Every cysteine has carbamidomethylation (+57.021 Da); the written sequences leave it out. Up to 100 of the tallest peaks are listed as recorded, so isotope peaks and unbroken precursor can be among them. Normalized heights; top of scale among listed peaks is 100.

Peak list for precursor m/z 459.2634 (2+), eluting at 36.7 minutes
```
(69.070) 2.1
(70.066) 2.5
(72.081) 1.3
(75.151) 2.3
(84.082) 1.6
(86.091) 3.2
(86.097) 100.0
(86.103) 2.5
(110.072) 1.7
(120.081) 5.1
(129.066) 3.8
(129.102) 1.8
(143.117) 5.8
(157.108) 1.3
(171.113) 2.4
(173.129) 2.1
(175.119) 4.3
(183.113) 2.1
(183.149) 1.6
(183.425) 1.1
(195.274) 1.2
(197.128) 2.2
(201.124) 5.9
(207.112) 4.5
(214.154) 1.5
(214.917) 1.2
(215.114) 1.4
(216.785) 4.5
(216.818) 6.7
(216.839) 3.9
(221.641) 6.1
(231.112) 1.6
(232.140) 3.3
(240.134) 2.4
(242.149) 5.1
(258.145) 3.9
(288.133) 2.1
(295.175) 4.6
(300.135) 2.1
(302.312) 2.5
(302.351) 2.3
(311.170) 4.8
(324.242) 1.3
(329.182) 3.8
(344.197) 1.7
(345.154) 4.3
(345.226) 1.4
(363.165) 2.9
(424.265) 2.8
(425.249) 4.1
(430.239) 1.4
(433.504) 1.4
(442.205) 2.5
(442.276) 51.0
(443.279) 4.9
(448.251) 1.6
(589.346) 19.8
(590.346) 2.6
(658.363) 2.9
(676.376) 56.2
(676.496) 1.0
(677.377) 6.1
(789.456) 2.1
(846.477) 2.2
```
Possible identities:
1. AGISFPIGR (confident, 99%)
Modifications: none
Formula: C42H68N12O11
Calculated mass: 916.5131 Da
Precursor mass error: -0.9 ppm
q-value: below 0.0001
From protein: Histone H2A (QR46_1957, A0A132NVC9)
Organism: Giardia duodenalis
Neutral mass: 916.512 Da
Assignments:
immonium L/I: 86.097
y6: 676.376
y4: 442.276
y5: 589.346
y6 iso1: 677.377
y4++: 221.641
internal IS: 201.124
internal GI-CO: 143.117
immonium F: 120.081
b3: 242.149
y4 iso1: 443.279
b4-H2O: 311.170
y5++: 295.175
y1: 175.119
y4-NH3: 425.249
internal GIS: 258.145
b4: 329.182
b2: 129.066
y2: 232.140
y6-H2O: 658.363
y4-H2O: 424.265
y5 iso1: 590.346
immonium P: 70.066
internal GI: 171.113
internal GIS-H2O: 240.134
y8: 846.477
internal IS-H2O: 183.113
y7: 789.456
internal IS-CO: 173.129
a3: 214.154
y3: 345.226
y2-NH3: 215.114
y1-H2O: 157.108

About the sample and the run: The specimen is from Giardia duodenalis assemblage B. Sample details: strain: WBC6; material: trophozoites; genotype: wild type (untransfected); medium: modified TYI-S-33. Peptides were produced with trypsin as the protease. Instrument: Q Exactive HF; fragmentation: HCD.